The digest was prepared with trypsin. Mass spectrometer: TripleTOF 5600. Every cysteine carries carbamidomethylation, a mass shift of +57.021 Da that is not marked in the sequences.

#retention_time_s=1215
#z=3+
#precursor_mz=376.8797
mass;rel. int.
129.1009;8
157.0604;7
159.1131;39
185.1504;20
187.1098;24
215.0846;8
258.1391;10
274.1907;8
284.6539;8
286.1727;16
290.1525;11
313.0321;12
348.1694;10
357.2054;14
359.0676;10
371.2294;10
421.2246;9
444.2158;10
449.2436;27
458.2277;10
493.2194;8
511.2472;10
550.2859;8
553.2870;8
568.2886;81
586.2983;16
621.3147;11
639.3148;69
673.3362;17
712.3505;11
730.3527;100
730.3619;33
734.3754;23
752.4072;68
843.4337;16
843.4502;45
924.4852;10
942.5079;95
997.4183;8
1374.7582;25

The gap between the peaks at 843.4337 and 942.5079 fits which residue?
Measured gap 99.0742 versus residue mass 99.0684: a match to valine (V).

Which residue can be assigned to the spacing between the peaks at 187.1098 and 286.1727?
It works out to 99.0629, which fits valine (V) (residue mass 99.0684).

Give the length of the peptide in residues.
12 residues in total.

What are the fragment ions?
y5: 449.24
y6: 586.30
y7: 673.34
y8: 730.35
y9: 843.43
y10: 942.51
b2: 187.11
b3: 286.17
y6-H2O: 568.29
y8-H2O: 712.35
y10-H2O: 924.49
a2: 159.11

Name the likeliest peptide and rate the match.
SVVLGSHTGSGK
Est. probability: 0.99

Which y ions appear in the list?
y5, y6, y7, y8, y9 and y10.

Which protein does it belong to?
DEAD-box ATP-dependent RNA helicase 39 (RH39, Q56X76), residues 151 to 162.

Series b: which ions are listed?
b2 and b3.